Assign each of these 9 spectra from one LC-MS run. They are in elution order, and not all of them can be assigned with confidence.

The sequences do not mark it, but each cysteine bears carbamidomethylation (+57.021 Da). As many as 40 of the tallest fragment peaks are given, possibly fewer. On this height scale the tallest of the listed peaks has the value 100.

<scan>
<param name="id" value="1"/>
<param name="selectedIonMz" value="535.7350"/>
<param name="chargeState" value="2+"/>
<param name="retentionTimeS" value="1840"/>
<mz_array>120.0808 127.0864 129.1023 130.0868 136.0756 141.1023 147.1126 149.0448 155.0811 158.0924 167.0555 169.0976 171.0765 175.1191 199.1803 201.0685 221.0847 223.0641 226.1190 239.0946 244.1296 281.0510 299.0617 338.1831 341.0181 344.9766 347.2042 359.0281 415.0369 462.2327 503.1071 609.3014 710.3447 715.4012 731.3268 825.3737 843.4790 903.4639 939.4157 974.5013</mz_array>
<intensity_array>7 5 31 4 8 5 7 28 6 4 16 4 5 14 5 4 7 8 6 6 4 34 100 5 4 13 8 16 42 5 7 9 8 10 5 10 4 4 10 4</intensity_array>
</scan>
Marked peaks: 175.1191 = y1 +R; 347.2042 = y3 +AT; 462.2327 = y4 +D; 609.3014 = y5 +F; 710.3447 = y6 +T; 825.3737 = y7 +D; 939.4157 = y8 +N; 158.0924 = y1-NH3; 120.0808 = imm. F
Proposed sequence: MNDTFDATR
How sure: secure
Modified residues: none
Order taken from the database: A7-T8

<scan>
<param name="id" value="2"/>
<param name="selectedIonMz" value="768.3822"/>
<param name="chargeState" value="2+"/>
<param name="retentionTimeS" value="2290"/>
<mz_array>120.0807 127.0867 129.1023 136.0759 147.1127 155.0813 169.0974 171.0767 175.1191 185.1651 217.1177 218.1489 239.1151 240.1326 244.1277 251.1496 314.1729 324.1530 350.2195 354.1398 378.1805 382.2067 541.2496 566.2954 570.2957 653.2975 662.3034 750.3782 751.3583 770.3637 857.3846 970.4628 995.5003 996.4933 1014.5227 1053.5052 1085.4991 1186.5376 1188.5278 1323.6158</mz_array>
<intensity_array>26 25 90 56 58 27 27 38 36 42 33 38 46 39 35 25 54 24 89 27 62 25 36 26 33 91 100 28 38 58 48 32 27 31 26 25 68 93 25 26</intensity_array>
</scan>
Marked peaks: 147.1127 = y1 +K; 218.1489 = y2 +A; 378.1805 = y3 +C; 541.2496 = y4 +Y; 770.3637 = y7 +GTA; 857.3846 = y8 +S; 970.4628 = y9 +L; 1085.4991 = y10 +D; 1186.5376 = y11 +T; 1323.6158 = y12 +H; 662.3034 = y12^2; 350.2195 = b3 +VIH; 566.2954 = b5 +TD; 995.5003 = b10; 129.1023 = y1-H2O; 653.2975 = y12-H2O^2; 185.1651 = a2; 239.1151 = int. HT; 251.1496 = int. IH; 354.1398 = int. HTD; 136.0759 = imm. Y
Proposed sequence: VIHTDLSGTAYCAK
How sure: secure
Modified residues: only the fixed ones
Order taken from the database: V1-I2, G8-A10

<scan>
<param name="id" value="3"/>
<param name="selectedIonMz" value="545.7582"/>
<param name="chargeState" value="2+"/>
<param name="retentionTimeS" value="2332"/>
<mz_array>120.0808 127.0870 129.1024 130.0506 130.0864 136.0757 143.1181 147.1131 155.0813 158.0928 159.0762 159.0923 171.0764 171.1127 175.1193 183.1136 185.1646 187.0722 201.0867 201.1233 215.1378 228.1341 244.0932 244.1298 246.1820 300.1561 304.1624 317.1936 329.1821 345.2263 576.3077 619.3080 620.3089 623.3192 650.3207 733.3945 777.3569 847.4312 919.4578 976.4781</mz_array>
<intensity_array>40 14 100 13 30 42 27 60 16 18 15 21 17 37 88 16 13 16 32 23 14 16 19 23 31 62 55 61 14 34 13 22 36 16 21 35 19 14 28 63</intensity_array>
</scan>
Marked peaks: 147.1131 = y1 +K; 650.3207 = y5; 129.1024 = y1-H2O; 130.0864 = y1-NH3
Proposed sequence: [-17.0265]-QTEVENM[+15.9949]IK
How sure: favoured

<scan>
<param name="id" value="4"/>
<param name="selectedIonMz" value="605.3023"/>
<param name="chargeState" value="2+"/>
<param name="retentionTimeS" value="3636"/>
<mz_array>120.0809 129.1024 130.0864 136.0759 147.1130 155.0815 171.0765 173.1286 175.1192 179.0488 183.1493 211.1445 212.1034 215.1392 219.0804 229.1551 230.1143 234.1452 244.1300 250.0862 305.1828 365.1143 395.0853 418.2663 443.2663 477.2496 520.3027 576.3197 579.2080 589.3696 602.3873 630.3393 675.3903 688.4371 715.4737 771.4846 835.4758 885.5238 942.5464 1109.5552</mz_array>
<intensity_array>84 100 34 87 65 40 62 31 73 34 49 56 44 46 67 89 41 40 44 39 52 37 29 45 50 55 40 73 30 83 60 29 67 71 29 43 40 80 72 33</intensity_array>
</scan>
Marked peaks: 175.1192 = y1 +R; 589.3696 = y5; 688.4371 = y6 +V; 835.4758 = y7 +M[+15.9949]; 219.0804 = a2
Proposed sequence: DMQM[+15.9949]VSLTLR
How sure: probable
Modified residues: oxidation on M4
Order taken from the database: D1-Q3, S6-L9

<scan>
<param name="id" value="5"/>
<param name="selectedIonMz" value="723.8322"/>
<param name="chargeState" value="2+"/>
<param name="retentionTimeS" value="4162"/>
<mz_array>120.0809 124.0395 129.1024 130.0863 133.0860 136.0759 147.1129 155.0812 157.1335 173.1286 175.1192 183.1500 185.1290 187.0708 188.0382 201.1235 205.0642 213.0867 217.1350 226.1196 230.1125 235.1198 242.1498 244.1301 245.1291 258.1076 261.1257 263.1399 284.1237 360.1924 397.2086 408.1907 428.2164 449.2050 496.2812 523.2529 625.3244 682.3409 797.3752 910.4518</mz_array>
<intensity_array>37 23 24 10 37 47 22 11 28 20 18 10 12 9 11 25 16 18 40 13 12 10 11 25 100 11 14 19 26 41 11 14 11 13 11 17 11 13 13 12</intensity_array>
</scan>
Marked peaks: 147.1129 = y1 +K; 682.3409 = y6; 797.3752 = y7 +D; 910.4518 = y8 +L; 205.0642 = b2 +GM[+15.9949]; 129.1024 = y1-H2O; 130.0863 = y1-NH3; 244.1301 = y2-H2O; 449.2050 = int. LDYG; 120.0809 = imm. F; 136.0759 = imm. Y
Proposed sequence: GM[+15.9949]ANFLDYGSIDK
How sure: probable
Modified residues: oxidation on M2
Order taken from the database: G1-M2, A3-F5, Y8-D12

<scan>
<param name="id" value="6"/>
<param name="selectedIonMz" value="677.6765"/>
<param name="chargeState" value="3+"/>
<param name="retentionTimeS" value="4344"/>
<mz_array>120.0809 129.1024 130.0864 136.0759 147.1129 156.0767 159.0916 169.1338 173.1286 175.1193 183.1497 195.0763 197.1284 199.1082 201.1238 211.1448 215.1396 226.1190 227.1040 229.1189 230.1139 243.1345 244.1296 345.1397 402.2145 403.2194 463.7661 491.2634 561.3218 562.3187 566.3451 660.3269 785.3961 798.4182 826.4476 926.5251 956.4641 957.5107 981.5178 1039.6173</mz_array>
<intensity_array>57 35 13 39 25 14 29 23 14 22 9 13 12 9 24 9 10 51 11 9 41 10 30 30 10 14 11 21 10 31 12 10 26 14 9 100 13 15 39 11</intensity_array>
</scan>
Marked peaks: 147.1129 = y1 +K; 926.5251 = y9; 463.7661 = y9^2; 1039.6173 = y10 +I; 230.1139 = b2 +TQ; 345.1397 = b3 +D; 129.1024 = y1-H2O; 130.0864 = y1-NH3; 201.1238 = y2-NH3; 159.0916 = imm. W
Proposed sequence: TQDLWNSM[+15.9949]IPMGRPGLAK
How sure: probable
Modified residues: oxidation on M8
Order taken from the database: T1-Q2, L4-M8, P10-A17

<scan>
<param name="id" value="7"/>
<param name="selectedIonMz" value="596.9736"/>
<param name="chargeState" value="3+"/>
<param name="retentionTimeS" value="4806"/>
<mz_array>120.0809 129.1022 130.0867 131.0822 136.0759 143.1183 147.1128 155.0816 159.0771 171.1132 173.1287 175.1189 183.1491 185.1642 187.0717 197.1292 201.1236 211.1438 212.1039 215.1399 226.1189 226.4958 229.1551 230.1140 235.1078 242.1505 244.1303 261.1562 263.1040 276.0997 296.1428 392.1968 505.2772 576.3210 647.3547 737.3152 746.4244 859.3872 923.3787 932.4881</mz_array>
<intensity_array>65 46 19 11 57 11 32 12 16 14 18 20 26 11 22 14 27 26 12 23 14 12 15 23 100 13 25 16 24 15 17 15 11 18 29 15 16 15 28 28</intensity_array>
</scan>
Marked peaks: 147.1128 = y1 +K; 737.3152 = y6; 923.3787 = y8 +GE; 201.1236 = b2 +IS; 129.1022 = y1-H2O; 130.0867 = y1-NH3; 173.1287 = a2
Proposed sequence: ISPILTQIGEDAEM[+15.9949]QK
How sure: probable
Modified residues: oxidation on M14
Order taken from the database: I1-S2, P3-I8, G9-E10, D11-Q15

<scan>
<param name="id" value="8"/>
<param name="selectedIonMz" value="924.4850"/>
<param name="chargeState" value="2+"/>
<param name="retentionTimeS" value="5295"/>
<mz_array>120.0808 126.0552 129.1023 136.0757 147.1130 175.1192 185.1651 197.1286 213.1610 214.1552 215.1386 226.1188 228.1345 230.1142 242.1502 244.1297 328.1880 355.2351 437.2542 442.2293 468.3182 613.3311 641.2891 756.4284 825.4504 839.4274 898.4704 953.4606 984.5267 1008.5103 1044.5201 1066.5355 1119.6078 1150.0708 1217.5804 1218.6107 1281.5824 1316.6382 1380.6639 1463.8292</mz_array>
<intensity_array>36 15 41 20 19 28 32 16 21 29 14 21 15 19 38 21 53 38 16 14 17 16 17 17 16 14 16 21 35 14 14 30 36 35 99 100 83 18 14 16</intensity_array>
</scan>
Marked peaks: 175.1192 = y1 +R; 437.2542 = y3 +YV; 1281.5824 = y11; 641.2891 = y11^2; 1380.6639 = y12 +V; 242.1502 = b2 +QI; 355.2351 = b3 +L; 468.3182 = b4 +L; 1217.5804 = y11-CH4SO; 214.1552 = a2; 136.0757 = imm. Y
Proposed sequence: QILLVPVM[+15.9949]ADAEDYVR
How sure: probable
Modified residues: oxidation on M8
Order taken from the database: Q1-I2, P6-D13, Y14-V15

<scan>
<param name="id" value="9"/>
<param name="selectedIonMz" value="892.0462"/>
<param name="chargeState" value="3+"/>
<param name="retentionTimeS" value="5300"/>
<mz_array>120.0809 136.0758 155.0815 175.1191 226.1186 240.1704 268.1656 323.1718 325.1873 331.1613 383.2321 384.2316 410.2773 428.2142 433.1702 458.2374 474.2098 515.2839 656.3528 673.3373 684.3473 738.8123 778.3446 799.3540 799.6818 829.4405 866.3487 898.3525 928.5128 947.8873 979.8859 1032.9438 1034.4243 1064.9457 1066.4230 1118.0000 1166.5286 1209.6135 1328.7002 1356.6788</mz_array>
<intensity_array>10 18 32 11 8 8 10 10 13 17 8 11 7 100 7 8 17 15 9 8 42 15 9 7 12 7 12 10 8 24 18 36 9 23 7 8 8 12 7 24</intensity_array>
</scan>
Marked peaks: 175.1191 = y1 +R; 458.2374 = y4 +PGE; 738.8123 = y11^2; 898.3525 = y14^2 +GM[+15.9949]D; 979.8859 = y15^2 +Y; 1064.9457 = y17^2 +GI; 433.1702 = b4; 947.8873 = y15-CH4SO^2; 1032.9438 = y17-CH4SO^2; 120.0809 = imm. F; 136.0758 = imm. Y
Proposed sequence: YDPGIGIYGM[+15.9949]DFYCCMTRPGER
How sure: probable
Modified residues: oxidation on M10
Order taken from the database: Y1-G4, G6-I7, G9-D11, F12-R18, P19-E21

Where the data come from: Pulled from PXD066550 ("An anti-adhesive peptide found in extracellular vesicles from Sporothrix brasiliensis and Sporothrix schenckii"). Sample source (organism): Sporothrix sp. Protein digestion was performed with trypsin. The fragmentation method was HCD, and the measurements were made on Orbitrap Exploris 480.